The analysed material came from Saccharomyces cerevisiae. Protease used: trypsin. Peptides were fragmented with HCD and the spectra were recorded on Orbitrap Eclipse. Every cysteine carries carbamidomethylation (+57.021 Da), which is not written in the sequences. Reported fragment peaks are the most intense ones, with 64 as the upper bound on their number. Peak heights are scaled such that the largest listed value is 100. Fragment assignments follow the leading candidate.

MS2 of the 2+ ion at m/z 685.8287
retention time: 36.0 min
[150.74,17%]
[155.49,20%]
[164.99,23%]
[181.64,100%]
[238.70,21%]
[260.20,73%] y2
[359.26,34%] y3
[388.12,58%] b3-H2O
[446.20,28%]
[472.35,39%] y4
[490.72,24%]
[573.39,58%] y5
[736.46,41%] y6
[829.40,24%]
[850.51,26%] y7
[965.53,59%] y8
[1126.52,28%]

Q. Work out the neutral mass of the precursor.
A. From (m/z − 1.00728) × 2 we get 1369.643 Da.

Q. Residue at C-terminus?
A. K, lysine.

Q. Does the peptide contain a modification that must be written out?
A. Yes (oxidation on M3).

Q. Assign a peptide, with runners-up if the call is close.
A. EEM(ox)DNYTLVLK
Posterior probability: 99%
Other candidates: nothing close

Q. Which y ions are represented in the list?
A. y2, y3, y4, y5, y6, y7 and y8.

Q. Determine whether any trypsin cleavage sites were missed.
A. No, none.